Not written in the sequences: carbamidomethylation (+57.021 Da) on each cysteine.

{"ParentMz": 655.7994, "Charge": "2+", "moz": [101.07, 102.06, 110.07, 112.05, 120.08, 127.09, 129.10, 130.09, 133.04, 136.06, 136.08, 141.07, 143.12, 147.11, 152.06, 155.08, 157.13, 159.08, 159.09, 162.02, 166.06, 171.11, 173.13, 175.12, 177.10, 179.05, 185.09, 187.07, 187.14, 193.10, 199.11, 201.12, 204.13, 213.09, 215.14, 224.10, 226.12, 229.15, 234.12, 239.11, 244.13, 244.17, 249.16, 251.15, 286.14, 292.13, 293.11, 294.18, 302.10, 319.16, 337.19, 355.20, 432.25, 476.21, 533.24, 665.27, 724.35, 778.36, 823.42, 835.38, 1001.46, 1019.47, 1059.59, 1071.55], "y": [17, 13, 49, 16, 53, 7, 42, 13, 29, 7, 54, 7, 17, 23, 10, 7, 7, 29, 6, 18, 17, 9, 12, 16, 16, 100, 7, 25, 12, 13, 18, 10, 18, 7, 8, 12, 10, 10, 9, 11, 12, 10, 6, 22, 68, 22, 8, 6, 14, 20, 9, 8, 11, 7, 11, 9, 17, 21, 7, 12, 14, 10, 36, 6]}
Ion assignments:
y1+ +C: 179.05
y2+ +I: 292.13
y4+ +PS: 476.21
y5+ +G: 533.24
b2+ +KD: 244.13
b5+ +YEE: 665.27
b6+ +I: 778.36
b7+ +G: 835.38
b9+ +PS: 1019.47
b2-H2O+: 226.12
b9-H2O+: 1001.46
internal-IGPS: 355.20
imm(E): 102.06
imm(C(cam)): 133.04
imm(Y): 136.08
Interpretation: KDYEEIGPSIC (confident, 99%)
Mods: only the fixed ones
Calculated monoisotopic mass: 1309.5860 Da
Precursor error: -1.4 ppm
Protein: Actin-related protein 3 (Actr3, Q99JY9)
Taxon: Mus musculus
Peptide ends: one end was not made by the enzyme
Order taken from the database: K1-D2, Y3-E5, P8-S9

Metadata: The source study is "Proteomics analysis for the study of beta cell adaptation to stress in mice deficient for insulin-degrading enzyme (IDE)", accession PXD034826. Sample: Mus musculus. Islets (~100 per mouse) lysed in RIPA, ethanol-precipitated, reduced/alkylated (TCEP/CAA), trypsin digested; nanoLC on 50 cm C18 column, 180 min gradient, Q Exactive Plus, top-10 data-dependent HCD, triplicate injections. The proteins had been digested by trypsin. The peak lists were processed by MaxQuant, which moves fragments of known charge to their 1+ m/z.